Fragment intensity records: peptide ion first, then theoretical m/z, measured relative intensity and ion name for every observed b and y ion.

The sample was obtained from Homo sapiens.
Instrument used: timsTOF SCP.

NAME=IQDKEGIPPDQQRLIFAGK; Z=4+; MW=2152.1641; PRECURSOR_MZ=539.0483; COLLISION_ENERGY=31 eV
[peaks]
204.134 37% = y2
275.171 55% = y3
336.172 53% = b6²⁺
422.240 51% = y4
530.817 100% = y9²⁺
611.309 71% = b11²⁺
614.314 57% = b5
636.857 81% = y11²⁺
671.336 21% = b6
685.383 94% = y12²⁺
784.420 55% = b7
932.568 33% = y8
1175.653 17% = y10
1272.706 30% = y11
$$$$

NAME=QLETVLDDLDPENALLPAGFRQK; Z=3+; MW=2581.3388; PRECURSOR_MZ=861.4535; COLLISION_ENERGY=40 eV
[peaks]
242.150 78% = b2
371.193 19% = b3
402.230 100% = y7²⁺
472.240 77% = b4
571.309 57% = b5
578.341 76% = y4
720.902 80% = y13²⁺
803.452 35% = y7
834.957 77% = y15²⁺
892.471 70% = y16²⁺
916.536 48% = y8
949.984 66% = y17²⁺
1006.526 70% = y18²⁺
1027.531 60% = b9
1100.657 39% = y10
1142.558 36% = b10
1171.105 66% = y21²⁺
$$$$

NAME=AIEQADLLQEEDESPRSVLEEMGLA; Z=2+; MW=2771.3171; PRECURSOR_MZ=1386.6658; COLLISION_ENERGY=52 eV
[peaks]
513.267 100% = b5
520.244 82% = y5
628.294 41% = b6
649.286 95% = y6
741.378 82% = b7
762.370 74% = y7
854.462 55% = b8
1201.625 39% = y11
1288.657 72% = y12
$$$$